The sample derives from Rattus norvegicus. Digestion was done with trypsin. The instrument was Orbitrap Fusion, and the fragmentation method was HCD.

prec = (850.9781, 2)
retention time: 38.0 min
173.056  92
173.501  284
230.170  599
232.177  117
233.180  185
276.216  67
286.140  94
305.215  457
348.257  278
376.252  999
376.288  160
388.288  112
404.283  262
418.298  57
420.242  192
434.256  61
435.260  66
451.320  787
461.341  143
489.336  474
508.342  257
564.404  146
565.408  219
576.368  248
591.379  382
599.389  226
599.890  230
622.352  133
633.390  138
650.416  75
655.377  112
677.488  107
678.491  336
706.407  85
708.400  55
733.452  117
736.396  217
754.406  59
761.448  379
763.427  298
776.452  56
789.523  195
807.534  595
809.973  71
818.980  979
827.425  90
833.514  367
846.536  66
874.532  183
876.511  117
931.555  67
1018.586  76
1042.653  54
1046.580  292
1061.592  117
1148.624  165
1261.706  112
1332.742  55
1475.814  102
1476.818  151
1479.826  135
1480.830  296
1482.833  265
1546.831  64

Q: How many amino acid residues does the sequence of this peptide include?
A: It has 11 residues.

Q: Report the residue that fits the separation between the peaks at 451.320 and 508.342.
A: Spacing 57.022 -> glycine (G), residue mass 57.021.

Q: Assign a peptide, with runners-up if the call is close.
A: [+304.2071]-AISGQLGDM[+15.9949]GK[+304.2071]
How sure: 99%

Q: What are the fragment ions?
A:
* 451.320 = y1
* 508.342 = y2
* 655.377 = y3
* 827.425 = y5
* 376.252 = b1
* 489.336 = b2
* 576.368 = b3
* 633.390 = b4
* 761.448 = b5
* 874.532 = b6
* 931.555 = b7
* 1046.580 = b8
* 591.379 = y3-CH4SO
* 706.407 = y4-CH4SO
* 763.427 = y5-CH4SO
* 876.511 = y6-CH4SO
* 1061.592 = y8-CH4SO
* 1148.624 = y9-CH4SO
* 1261.706 = y10-CH4SO
* 348.257 = a1
* 461.341 = a2
* 733.452 = a5
* 846.536 = a6
* 1018.586 = a8
* 818.980 = parent-CH4SO^2
* 286.140 = internal LGD
* 305.215 = tag ion

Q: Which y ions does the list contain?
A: y1, y2, y3 and y5.

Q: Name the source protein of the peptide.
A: Protein piccolo (Pclo, Q9JKS6), residues 1065 to 1075.

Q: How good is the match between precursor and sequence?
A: The theoretical value, m/z 850.9785, yields a relative error of -0.4 ppm.